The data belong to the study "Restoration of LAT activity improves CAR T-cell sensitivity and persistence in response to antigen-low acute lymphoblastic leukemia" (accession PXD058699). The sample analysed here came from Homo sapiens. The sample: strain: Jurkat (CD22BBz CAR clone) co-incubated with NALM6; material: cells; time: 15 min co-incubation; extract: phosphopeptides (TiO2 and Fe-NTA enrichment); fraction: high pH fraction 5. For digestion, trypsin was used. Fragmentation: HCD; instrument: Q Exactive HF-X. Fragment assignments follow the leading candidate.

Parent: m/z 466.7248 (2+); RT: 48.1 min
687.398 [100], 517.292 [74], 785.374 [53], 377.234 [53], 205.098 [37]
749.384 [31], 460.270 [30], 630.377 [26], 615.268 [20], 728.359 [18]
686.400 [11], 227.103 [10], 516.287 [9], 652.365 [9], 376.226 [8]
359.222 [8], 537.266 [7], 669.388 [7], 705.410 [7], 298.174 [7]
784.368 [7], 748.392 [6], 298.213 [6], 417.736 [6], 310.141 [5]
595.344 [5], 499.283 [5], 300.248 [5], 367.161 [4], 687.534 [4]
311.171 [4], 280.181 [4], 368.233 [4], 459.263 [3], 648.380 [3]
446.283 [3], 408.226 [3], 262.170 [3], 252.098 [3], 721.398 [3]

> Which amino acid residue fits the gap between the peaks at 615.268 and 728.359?
gap=113.091; residue=leucine or isoleucine (L/I); residue mass=113.084

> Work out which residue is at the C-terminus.
Lysine, written K.

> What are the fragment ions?
y2 = 280.18, y3 = 377.23, y5 = 615.27, y6 = 728.36, y7 = 785.37, b2 = 205.10, y2-H2O = 262.17, y3-H2O = 359.22, y4-H3PO4 = 460.27, y5-H3PO4 = 517.29, y6-H3PO4 = 630.38, y7-H3PO4 = 687.40, parent-H3PO4^2+ = 417.74, internal PE = 227.10

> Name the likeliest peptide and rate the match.
- FGLGT(+79.97)PEK(+4.03) 99%

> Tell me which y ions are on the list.
y2, y3, y5, y6 and y7.

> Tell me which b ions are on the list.
b2.

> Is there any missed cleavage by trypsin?
No.

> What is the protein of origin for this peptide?
F-actin-uncapping protein LRRC16A (CARMIL1, Q5VZK9), residues 1224 to 1231.